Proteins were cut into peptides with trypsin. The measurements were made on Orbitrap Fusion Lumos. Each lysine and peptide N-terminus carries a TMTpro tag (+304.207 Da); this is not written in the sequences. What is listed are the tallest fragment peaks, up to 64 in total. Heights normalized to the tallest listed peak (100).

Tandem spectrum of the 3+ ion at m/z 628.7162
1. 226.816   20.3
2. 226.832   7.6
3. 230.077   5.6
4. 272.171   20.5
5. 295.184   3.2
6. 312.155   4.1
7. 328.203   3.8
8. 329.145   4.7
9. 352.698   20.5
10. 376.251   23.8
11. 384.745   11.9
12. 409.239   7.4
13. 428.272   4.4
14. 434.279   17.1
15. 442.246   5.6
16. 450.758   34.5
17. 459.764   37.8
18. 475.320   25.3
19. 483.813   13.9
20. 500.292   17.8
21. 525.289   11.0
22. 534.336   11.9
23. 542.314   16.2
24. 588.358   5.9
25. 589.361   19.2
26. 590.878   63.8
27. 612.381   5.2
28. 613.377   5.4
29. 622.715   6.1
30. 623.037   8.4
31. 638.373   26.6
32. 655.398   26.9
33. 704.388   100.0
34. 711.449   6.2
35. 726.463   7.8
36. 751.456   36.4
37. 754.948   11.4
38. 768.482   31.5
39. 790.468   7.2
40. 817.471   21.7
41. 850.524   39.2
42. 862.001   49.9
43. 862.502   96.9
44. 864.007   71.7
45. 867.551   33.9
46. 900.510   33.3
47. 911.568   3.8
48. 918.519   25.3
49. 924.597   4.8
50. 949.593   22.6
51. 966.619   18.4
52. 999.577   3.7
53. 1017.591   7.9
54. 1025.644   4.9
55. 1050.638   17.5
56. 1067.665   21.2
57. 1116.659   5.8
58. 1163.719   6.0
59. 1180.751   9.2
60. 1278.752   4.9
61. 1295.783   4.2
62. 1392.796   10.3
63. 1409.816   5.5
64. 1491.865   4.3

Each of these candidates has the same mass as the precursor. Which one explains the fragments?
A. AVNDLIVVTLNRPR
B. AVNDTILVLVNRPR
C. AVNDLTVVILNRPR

C, peptide AVNDLTVVILNRPR. Tally of matched b and y ions: 17 for A, 15 for B and 26 for C.

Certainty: 99%
Fragment assignments:
| m/z | ion |
|---|---|
| 230.077 | internal ND |
| 272.171 | y2 |
| 328.203 | y5++ |
| 329.145 | internal VND |
| 376.251 | b1 |
| 384.745 | y6++ |
| 428.272 | y3 |
| 434.279 | y7++ |
| 475.320 | b2 |
| 483.813 | y8++ |
| 525.289 | y4-NH3 |
| 534.336 | y9++ |
| 542.314 | y4 |
| 589.361 | b3 |
| 590.878 | y10++ |
| 622.715 | p-H2O+++ |
| 623.037 | p-NH3+++ |
| 638.373 | y5-NH3 |
| 655.398 | y5 |
| 704.388 | b4 |
| 751.456 | y6-NH3 |
| 754.948 | y13++ |
| 768.482 | y6 |
| 817.471 | b5 |
| 850.524 | y7-NH3 |
| 867.551 | y7 |
| 900.510 | b6-H2O |
| 918.519 | b6 |
| 949.593 | y8-NH3 |
| 966.619 | y8 |
| 999.577 | b7-H2O |
| 1017.591 | b7 |
| 1050.638 | y9-NH3 |
| 1067.665 | y9 |
| 1116.659 | b8 |
| 1163.719 | y10-NH3 |
| 1180.751 | y10 |
| 1278.752 | y11-NH3 |
| 1295.783 | y11 |
| 1392.796 | y12-NH3 |
| 1409.816 | y12 |
| 1491.865 | y13-NH3 |